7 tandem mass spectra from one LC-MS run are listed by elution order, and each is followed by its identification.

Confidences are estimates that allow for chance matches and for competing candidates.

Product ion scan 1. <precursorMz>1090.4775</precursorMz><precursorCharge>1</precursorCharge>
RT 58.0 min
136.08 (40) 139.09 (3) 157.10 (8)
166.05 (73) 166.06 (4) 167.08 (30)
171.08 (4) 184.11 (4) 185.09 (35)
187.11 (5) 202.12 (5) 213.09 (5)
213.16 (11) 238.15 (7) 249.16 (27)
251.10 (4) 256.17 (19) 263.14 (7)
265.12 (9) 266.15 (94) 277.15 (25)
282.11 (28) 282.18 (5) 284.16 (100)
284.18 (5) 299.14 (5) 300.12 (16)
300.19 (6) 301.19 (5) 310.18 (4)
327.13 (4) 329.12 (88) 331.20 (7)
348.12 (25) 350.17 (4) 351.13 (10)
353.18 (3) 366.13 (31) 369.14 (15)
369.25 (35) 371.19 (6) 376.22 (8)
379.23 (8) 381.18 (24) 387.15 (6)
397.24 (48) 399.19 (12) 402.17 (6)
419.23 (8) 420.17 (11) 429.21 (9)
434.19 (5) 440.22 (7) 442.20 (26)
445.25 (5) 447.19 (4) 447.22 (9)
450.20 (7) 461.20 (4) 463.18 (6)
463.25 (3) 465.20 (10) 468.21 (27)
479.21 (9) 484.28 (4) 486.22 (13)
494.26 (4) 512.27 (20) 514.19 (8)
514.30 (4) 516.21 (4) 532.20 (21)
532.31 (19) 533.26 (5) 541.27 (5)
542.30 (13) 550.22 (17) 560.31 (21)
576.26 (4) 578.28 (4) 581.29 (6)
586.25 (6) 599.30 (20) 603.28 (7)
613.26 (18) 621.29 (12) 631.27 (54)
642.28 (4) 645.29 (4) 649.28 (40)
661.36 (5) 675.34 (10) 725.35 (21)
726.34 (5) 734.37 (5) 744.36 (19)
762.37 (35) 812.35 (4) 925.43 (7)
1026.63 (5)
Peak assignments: 166.05 -> y1+, 329.12 -> y2+, 442.20 -> y3+, 541.27 -> y4+, 725.35 -> y6+, 251.10 -> b2+, 366.13 -> b3+, 463.18 -> b4+, 550.22 -> b5+, 649.28 -> b6+, 762.37 -> b7+, 925.43 -> b8+, 265.12 -> y2-CH4SO+, 661.36 -> y6-CH4SO+, 532.20 -> b5-H2O+, 631.27 -> b6-H2O+, 744.36 -> b7-H2O+, 621.29 -> a6+, 734.37 -> a7+, 266.15 -> PSV-H2O internal, 282.11 -> SDP-H2O internal, 282.18 -> SVL-H2O internal, 284.16 -> PSV internal, 300.12 -> SDP internal, 300.19 -> SVL internal, 376.22 -> VLY internal, 387.15 -> SDPS internal, 397.24 -> PSVL internal, 399.19 -> DPSV internal, 463.25 -> SVLY internal, 560.31 -> PSVLY internal, 136.08 -> imm. Y
Candidate: YSDPSVLYM[+15.9949]
Probability: 99%
Precursor mass error: +1.2 ppm | Explained intensity: 56% | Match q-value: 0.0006 | From protein: Histone deacetylase 4 (HDAC4, P56524) | Location: 852-860 | Residues the ladder does not order: Y1-S2

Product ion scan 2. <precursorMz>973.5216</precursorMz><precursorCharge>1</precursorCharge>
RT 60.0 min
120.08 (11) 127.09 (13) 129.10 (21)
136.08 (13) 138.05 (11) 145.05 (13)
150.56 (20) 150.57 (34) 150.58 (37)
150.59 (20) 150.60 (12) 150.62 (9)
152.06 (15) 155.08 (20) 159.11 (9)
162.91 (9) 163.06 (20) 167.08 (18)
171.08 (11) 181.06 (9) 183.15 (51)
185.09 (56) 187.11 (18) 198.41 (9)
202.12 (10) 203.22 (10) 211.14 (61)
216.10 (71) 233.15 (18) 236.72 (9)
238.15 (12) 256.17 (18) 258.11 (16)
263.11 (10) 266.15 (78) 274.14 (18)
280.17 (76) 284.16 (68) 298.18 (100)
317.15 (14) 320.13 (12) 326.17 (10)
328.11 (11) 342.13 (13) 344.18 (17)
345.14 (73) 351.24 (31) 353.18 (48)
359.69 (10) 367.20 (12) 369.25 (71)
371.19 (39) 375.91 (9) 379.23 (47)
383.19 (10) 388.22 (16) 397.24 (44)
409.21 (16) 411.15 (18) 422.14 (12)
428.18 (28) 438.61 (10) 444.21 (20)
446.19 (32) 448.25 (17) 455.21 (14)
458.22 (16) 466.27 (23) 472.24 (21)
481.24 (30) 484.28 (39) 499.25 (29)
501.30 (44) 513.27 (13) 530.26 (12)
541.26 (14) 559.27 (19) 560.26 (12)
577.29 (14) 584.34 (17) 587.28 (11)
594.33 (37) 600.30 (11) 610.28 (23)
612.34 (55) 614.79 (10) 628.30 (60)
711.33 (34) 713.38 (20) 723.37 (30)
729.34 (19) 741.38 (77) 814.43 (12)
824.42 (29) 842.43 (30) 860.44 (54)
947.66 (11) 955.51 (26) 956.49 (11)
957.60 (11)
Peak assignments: 233.15 -> y2+, 860.44 -> y8+, 211.14 -> b2+, 298.18 -> b3+, 397.24 -> b4+, 484.28 -> b5+, 612.34 -> b6+, 741.38 -> b7+, 842.43 -> b8+, 344.18 -> y3-H2O+, 472.24 -> y4-H2O+, 559.27 -> y5-H2O+, 560.26 -> y5-NH3+, 379.23 -> b4-H2O+, 466.27 -> b5-H2O+, 594.33 -> b6-H2O+, 723.37 -> b7-H2O+, 824.42 -> b8-H2O+, 183.15 -> a2+, 369.25 -> a4+, 584.34 -> a6+, 713.38 -> a7+, 814.43 -> a8+, 955.51 -> p-H2O+, 956.49 -> p-NH3+, 266.15 -> PSV-H2O internal, 274.14 -> SVS internal, 284.16 -> PSV internal, 345.14 -> SQE internal, 371.19 -> PSVS internal, 444.21 -> VSQE internal, 446.19 -> SQET internal, 499.25 -> PSVSQ internal, 628.30 -> PSVSQE internal
Candidate: LPSVSQETL
Probability: 99%
Precursor mass error: +1.6 ppm | Explained intensity: 52% | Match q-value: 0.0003 | From protein: Protein IWS1 homolog (IWS1, Q96ST2) | Location: 644-652 | Residues the ladder does not order: none

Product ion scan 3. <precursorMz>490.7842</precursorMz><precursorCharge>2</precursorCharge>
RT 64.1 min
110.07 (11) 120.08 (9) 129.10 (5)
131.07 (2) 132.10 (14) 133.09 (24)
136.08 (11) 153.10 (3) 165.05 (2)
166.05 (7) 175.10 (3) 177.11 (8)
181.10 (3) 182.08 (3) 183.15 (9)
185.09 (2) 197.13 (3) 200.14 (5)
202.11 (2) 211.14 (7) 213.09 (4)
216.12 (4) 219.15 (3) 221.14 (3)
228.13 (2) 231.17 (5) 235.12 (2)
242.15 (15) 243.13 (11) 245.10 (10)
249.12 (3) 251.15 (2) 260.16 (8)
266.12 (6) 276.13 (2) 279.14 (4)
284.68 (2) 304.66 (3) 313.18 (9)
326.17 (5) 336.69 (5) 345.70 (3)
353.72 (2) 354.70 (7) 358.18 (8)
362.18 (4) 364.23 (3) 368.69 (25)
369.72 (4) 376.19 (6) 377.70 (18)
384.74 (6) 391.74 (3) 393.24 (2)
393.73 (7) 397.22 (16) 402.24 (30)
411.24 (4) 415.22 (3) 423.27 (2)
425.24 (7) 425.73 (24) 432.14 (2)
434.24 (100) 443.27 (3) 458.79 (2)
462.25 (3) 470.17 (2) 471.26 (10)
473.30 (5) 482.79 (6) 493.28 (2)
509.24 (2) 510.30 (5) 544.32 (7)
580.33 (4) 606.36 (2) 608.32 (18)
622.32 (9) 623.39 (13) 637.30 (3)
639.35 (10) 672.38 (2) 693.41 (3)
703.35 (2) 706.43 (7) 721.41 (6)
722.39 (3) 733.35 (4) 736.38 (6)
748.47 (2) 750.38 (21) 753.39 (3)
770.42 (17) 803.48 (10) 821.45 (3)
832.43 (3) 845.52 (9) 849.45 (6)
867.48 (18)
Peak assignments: 132.10 -> y1+, 260.16 -> y2+, 397.22 -> y3+, 510.30 -> y4+, 623.39 -> y5+, 770.42 -> y6+, 867.48 -> y7+, 434.24 -> y7++, 211.14 -> b2+, 358.18 -> b3+, 471.26 -> b4+, 721.41 -> b6+, 425.24 -> b7++, 242.15 -> y2-H2O+, 243.13 -> y2-NH3+, 493.28 -> y4-NH3+, 606.36 -> y5-NH3+, 706.43 -> y6-CH4SO+, 753.39 -> y6-NH3+, 803.48 -> y7-CH4SO+, 402.24 -> y7-CH4SO++, 425.73 -> y7-NH3++, 183.15 -> a2+, 443.27 -> a4+, 693.41 -> a6+, 458.79 -> p-CH4SO++, 364.23 -> IIH internal, 608.32 -> PM[+15.9949]IIH internal, 736.38 -> PM[+15.9949]IIHQ internal, 110.07 -> imm. H
Candidate: IPM[+15.9949]IIHQL
Probability: 99%
Precursor mass error: +1.4 ppm | Explained intensity: 51% | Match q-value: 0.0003 | From protein: Importin subunit alpha-4 (KPNA3, O00505) | Location: 370-377 | Residues the ladder does not order: none

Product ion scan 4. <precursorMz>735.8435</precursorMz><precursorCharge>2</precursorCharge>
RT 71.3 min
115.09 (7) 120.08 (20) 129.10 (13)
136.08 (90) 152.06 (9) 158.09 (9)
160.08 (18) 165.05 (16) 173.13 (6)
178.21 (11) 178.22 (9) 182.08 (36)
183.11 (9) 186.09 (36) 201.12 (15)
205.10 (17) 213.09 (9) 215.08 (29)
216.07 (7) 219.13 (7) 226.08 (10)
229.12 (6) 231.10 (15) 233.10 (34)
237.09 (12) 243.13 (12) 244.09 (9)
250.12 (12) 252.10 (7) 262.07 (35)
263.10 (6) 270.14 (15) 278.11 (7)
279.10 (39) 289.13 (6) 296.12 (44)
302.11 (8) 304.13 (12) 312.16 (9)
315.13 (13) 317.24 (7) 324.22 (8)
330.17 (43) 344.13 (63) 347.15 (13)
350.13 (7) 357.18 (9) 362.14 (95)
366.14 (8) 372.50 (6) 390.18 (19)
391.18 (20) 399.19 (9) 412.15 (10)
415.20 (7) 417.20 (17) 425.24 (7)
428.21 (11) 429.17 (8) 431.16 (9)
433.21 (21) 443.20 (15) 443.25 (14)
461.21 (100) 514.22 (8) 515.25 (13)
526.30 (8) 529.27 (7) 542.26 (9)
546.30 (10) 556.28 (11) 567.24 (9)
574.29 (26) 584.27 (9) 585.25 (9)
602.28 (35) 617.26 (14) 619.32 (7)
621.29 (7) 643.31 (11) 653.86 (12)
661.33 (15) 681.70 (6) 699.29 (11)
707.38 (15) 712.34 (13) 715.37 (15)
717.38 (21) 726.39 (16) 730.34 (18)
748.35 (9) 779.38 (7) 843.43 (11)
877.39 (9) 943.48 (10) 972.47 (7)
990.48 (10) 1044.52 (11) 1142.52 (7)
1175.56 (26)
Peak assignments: 182.08 -> y1+, 296.12 -> y2+, 233.10 -> b2+, 362.14 -> b3+, 461.21 -> b4+, 574.29 -> b5+, 661.33 -> b6+, 748.35 -> b7+, 990.48 -> b9+, 1175.56 -> b11+, 278.11 -> y2-H2O+, 279.10 -> y2-NH3+, 350.13 -> y3-NH3+, 215.08 -> b2-H2O+, 344.13 -> b3-H2O+, 443.20 -> b4-H2O+, 556.28 -> b5-H2O+, 643.31 -> b6-H2O+, 730.34 -> b7-H2O+, 843.43 -> b8-H2O+, 972.47 -> b9-H2O+, 205.10 -> a2+, 433.21 -> a4+, 546.30 -> a5+, 158.09 -> NA-CO internal, 173.13 -> IS-CO internal, 183.11 -> IS-H2O internal, 186.09 -> NA internal, 201.12 -> IS internal, 213.09 -> TE-H2O internal, 226.08 -> EN-H2O internal, 229.12 -> EV internal, 231.10 -> TE internal, 243.13 -> LE internal, 244.09 -> EN internal, 312.16 -> TEV-H2O internal, 315.13 -> ENA internal, 330.17 -> TEV internal, 357.18 -> LEN internal, 417.20 -> SSLE internal, 428.21 -> LENA internal, 429.17 -> ENAN internal, 443.25 -> TEVI internal, 136.08 -> imm. Y
Candidate: MTEVISSLENANY
Probability: 99%
Precursor mass error: +1.1 ppm | Explained intensity: 61% | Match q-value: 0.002 | From protein: Complement C2 (C2, P06681) | Location: 316-328 | Residues the ladder does not order: M1-T2, L8-E9, N10-A11

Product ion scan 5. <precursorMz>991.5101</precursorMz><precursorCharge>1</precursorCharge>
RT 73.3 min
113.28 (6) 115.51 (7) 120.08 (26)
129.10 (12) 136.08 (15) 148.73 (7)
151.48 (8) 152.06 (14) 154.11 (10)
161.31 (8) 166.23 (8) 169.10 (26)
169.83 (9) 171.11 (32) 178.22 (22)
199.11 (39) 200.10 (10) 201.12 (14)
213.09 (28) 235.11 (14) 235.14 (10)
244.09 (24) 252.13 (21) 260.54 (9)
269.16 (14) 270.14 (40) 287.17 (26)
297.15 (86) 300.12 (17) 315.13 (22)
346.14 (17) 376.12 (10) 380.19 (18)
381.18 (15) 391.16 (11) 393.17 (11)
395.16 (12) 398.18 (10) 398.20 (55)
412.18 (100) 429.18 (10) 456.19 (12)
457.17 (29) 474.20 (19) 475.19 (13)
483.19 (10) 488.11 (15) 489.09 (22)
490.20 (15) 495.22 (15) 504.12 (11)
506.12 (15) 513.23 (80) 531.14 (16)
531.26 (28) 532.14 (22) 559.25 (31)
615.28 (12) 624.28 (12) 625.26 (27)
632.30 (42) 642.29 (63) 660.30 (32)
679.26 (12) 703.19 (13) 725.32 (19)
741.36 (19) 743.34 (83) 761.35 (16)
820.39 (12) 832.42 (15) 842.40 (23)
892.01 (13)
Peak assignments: 199.11 -> b2+, 270.14 -> b3+, 398.20 -> b4+, 513.23 -> b5+, 660.30 -> b6+, 761.35 -> b7+, 380.19 -> b4-H2O+, 381.18 -> b4-NH3+, 495.22 -> b5-H2O+, 642.29 -> b6-H2O+, 743.34 -> b7-H2O+, 842.40 -> b8-H2O+, 171.11 -> a2+, 632.30 -> a6+, 297.15 -> PAQ internal, 315.13 -> AQD internal, 391.16 -> QDF internal, 412.18 -> PAQD internal, 559.25 -> PAQDF internal, 120.08 -> imm. F
Candidate: TPAQDFTVI
Probability: 99%
Precursor mass error: +0.6 ppm | Explained intensity: 51% | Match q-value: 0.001 | From protein: Pepsin A (PGA, P00791) | Location: 81-89 | Residues the ladder does not order: T1-P2, V8-I9

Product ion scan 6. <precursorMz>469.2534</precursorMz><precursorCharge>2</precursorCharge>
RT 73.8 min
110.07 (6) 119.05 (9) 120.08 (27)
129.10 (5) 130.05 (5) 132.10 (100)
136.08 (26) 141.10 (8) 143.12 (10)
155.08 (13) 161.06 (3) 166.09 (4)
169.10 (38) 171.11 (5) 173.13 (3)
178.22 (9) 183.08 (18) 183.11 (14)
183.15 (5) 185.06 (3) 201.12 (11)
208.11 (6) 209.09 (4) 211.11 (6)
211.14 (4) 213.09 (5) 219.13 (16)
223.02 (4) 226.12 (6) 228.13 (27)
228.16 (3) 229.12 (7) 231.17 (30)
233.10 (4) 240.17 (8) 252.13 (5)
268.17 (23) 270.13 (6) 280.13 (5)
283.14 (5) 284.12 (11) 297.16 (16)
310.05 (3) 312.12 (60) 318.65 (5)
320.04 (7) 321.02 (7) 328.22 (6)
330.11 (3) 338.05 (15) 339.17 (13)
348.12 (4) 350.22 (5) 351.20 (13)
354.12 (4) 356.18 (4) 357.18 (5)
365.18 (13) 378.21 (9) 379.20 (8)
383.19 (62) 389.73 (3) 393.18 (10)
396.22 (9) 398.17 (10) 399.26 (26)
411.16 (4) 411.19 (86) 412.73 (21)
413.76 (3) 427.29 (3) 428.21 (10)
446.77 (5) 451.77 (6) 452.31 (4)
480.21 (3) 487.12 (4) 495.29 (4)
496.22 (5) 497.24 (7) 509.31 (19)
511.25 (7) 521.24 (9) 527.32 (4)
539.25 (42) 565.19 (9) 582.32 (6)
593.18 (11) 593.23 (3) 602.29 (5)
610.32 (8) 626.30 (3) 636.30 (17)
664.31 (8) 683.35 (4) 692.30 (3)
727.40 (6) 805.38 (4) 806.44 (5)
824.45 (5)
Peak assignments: 132.10 -> y1+, 231.17 -> y2+, 399.26 -> y4+, 527.32 -> y5+, 183.08 -> b2+, 312.12 -> b3+, 411.19 -> b4+, 539.25 -> b5+, 636.30 -> b6+, 393.18 -> b4-H2O+, 521.24 -> b5-H2O+, 155.08 -> a2+, 284.12 -> a3+, 383.19 -> a4+, 511.25 -> a5+, 268.17 -> PAV internal, 297.16 -> QPA internal, 339.17 -> EVQ-H2O internal, 357.18 -> EVQ internal, 396.22 -> VQPA internal, 428.21 -> AEVQ internal
Candidate: [-17.0265]-QAEVQPAVL
Probability: 99%
Precursor mass error: +0.6 ppm | Explained intensity: 49% | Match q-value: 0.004 | From protein: StAR-related lipid transfer protein 8 (STARD8, Q92502) | Location: 377-385 | Residues the ladder does not order: Q1-A2

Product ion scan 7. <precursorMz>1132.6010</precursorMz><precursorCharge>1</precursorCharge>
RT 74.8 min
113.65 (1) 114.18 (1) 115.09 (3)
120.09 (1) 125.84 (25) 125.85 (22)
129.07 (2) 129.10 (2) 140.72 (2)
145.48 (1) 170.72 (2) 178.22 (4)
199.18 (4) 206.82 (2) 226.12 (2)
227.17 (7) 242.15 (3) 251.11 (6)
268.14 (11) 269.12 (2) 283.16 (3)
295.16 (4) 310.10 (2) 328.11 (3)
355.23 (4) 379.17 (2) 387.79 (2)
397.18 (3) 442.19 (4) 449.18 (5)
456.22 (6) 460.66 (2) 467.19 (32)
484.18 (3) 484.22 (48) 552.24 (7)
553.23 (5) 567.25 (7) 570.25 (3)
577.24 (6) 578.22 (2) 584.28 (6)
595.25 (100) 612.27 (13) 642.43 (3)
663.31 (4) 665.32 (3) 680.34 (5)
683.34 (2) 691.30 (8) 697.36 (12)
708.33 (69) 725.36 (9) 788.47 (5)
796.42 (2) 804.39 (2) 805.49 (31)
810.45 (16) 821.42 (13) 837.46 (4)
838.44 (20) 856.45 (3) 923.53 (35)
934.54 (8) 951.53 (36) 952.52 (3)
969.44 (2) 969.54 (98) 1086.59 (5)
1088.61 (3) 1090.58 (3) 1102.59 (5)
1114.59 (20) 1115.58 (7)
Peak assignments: 295.16 -> y2+, 805.49 -> y6+, 934.54 -> y7+, 328.11 -> b3+, 484.22 -> b4+, 612.27 -> b5+, 725.36 -> b6+, 838.44 -> b7+, 951.53 -> b8+, 788.47 -> y6-NH3+, 467.19 -> b4-NH3+, 595.25 -> b5-NH3+, 708.33 -> b6-NH3+, 821.42 -> b7-NH3+, 456.22 -> a4+, 584.28 -> a5+, 697.36 -> a6+, 810.45 -> a7+, 923.53 -> a8+, 1114.59 -> p-H2O+, 1115.58 -> p-NH3+, 199.18 -> LL-CO internal, 227.17 -> LL internal, 242.15 -> QL internal, 355.23 -> QLL internal
Candidate: [-17.0265]-QSERQLLLY
Probability: 99%
Precursor mass error: +1.1 ppm | Explained intensity: 63% | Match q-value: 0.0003 | From protein: Coronin-7 (CORO7, P57737) | Location: 704-712 | Residues the ladder does not order: Q1-S2

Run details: Sample source (organism): Homo sapiens. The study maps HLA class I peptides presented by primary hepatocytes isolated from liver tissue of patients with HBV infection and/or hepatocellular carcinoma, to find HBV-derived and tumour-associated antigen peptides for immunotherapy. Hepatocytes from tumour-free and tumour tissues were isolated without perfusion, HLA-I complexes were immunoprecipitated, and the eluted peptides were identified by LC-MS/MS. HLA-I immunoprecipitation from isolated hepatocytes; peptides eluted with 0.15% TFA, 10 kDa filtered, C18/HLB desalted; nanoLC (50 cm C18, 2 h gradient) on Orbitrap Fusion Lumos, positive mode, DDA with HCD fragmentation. Sample conditions: extract: HLA-I bound peptides (immunoprecipitation). Protease treatment was omitted before the peptides were measured. How were the spectra acquired? On Orbitrap Fusion Lumos, using HCD.